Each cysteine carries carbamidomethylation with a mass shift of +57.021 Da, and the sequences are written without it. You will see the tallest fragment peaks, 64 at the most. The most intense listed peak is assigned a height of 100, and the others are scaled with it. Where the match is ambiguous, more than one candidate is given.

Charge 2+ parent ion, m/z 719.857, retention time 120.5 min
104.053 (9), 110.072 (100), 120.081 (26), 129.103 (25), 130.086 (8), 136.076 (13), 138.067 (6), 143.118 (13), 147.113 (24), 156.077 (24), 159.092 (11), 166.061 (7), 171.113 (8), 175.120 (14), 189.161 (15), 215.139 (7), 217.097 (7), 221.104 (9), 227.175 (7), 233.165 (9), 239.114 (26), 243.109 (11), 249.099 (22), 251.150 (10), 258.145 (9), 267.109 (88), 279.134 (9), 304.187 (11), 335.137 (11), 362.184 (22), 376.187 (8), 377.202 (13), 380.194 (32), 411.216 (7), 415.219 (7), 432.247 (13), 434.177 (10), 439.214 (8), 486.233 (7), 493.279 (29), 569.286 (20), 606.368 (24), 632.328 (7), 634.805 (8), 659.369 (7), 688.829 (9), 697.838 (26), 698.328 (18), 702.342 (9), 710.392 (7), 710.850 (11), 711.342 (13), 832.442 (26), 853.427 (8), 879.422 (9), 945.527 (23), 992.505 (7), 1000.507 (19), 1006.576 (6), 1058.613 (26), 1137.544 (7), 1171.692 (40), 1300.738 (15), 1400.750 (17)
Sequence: AVMHFESFITEK [very strong, 99%]
PTMs: none
Molecular formula: C66H99N15O19S
Calculated mass: 1437.6962 Da
Cleavages seen: 6 of 11
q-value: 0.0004
Measured neutral mass: 1437.699 Da
Fragment annotation:
imm(H)	110.072
imm(F)	120.081
y1-H2O	129.103
y1	147.113
y9(2+)	569.286
y8	1000.507
y3	377.202
precursor-NH3(2+)	711.342
a2	143.118
precursor-H2O(2+)	710.850
y2-H2O	258.145
imm(M)	104.053
y7	853.427
b2	171.113
y1-NH3	130.086
y10(2+)	634.805
b4	439.214
y9	1137.544
a4	411.216

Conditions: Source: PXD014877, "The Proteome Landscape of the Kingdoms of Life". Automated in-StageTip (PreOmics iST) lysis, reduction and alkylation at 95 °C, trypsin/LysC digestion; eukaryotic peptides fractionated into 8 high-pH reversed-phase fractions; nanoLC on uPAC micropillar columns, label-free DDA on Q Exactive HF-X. Recorded for this sample: organism: Gallus gallus; fraction: high-pH fraction 7. For digestion, trypsin was used. Frag. method: HCD.